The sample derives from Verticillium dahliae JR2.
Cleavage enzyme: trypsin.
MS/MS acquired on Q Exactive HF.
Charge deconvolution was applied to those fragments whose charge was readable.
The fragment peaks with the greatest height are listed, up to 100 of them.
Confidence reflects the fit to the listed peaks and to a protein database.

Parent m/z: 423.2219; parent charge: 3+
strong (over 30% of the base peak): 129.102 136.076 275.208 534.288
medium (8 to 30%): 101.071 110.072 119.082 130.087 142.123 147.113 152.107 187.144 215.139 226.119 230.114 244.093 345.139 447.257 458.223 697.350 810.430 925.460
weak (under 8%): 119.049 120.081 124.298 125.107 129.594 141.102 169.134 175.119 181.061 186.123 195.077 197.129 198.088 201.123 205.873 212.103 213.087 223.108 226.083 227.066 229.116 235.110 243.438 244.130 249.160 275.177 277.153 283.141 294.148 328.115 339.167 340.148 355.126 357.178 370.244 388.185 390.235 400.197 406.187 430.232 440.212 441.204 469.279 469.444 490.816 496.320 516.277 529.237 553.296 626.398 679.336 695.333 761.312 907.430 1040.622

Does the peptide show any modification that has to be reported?
Modifications to report: none.

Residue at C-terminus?
Lysine, i.e. K.

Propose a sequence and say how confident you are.
LTQDLYSGDKK, very strong

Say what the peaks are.
imm Y 136.076; y1-H2O+ 129.102; y5+ 534.288; y2+ 275.208; y1+ 147.113; a2+ 187.144; y6+ 697.350; y8+ 925.460; internal TQ 230.114; internal QD 244.093; y1-NH3+ 130.087; b2+ 215.139; internal TQD 345.139; b4+ 458.223; imm Q 101.071; y7+ 810.430; y4+ 447.257; internal DL-CO 201.123; internal LY-CO 249.160; internal TQ-H2O 212.103; internal DK 244.130; internal DL 229.116; b5-H2O+ 553.296; internal SGDK 388.185; b2-H2O+ 197.129; internal QDL 357.178; y4-NH3+ 430.232; y6-H2O+ 679.336; b4-H2O+ 440.212; y5-H2O+ 516.277; internal LY 277.153; y2-NH3++ 129.594; y3+ 390.235